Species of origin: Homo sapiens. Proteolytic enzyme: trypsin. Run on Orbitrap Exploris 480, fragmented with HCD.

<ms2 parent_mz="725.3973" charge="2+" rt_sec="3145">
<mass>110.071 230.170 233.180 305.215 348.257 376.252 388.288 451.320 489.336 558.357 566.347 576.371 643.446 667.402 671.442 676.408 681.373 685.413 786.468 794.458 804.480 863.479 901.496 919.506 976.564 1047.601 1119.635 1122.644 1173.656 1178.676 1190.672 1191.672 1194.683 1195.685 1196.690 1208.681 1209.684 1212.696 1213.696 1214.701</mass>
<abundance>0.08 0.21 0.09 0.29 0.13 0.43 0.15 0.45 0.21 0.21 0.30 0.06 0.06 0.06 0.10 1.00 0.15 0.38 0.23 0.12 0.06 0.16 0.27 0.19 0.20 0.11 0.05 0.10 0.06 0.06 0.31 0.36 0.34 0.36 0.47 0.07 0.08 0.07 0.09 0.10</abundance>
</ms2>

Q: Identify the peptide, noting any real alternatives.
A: (+304.21)-ALS(+79.97)LDDK(+304.21)
Conf.: high

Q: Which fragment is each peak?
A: 305.215 [intact tag], 348.257 [a1], 376.252 [b1], 451.320 [y1], 489.336 [b2], 558.357 [b3-98], 566.347 [y2], 671.442 [b4-98], 676.408 [parent-98(2+)], 681.373 [y3], 786.468 [b5-98], 794.458 [y4], 863.479 [y5-98], 901.496 [b6-98], 976.564 [y6-98]

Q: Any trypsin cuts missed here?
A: The peptide contains none.

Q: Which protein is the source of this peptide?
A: Phosphatidylinositol polyphosphate 5-phosphatase type IV (INPP5E, Q9NRR6), residues 83 to 89.